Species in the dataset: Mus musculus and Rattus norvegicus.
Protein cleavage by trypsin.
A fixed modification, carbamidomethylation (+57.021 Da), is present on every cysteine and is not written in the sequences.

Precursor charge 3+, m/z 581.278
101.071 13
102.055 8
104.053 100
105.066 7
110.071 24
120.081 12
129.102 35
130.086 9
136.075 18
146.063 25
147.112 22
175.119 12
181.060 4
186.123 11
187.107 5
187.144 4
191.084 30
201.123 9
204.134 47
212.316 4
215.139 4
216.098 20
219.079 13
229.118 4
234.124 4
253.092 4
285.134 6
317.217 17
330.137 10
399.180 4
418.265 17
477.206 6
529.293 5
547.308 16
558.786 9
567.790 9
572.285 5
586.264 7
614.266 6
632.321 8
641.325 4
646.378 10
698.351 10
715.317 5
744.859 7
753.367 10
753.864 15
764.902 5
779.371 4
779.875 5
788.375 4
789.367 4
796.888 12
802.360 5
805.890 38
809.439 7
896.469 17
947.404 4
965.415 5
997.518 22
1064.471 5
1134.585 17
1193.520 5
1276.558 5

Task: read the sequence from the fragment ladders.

With m/z 581.278 and charge 3+, the precursor has a neutral mass of 1740.812 Da.

In the y series, reading runs from the C-terminus and begins at water plus a proton (19.018):
y1 147.112: +128.094 = K
y2 204.134: +57.022 = G
y3 317.217: +113.083 = L/I
y4 418.265: +101.048 = T
y5 547.308: +129.043 = E
y6 646.378: +99.070 = V
y7 809.439: +163.061 = Y
y8 896.469: +87.030 = S
y9 997.518: +101.049 = T
y10 1134.585: +137.067 = H
Remainder from the last y ion to MH+: 607.23 = a gap (residues unknown)

Sequence with mass gaps: (607.23 Da)HTSYVETLGK. L is written for L/I.

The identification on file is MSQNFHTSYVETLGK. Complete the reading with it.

607.23: MSQNF, 607.242 by calculation
The whole peptide comes to 1740.814 Da, against 1740.812 measured.

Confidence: 99%
Matched peaks:
101.071	imm. Q
102.055	imm. E
104.053	imm. M
110.071	imm. H
120.081	imm. F
129.102	y1-H2O
130.086	y1-NH3
136.075	imm. Y
147.112	y1
186.123	y2-H2O
187.107	y2-NH3
187.144	int TL-CO
191.084	a2
201.123	y4-NH3++
204.134	y2
215.139	int TL
216.098	int SQ
219.079	b2
229.118	int VE
285.134	int FH
317.217	y3
330.137	int SQN
399.180	int NFH
418.265	y4
477.206	int SQNF
529.293	y5-H2O
547.308	y5
558.786	y10-H2O++
567.790	y10++
632.321	y11-H2O++
641.325	y11++
646.378	y6
698.351	y12++
753.367	y13-H2O++
753.864	y13-NH3++
796.888	y14-H2O++
805.890	y14++
809.439	y7
896.469	y8
997.518	y9
1134.585	y10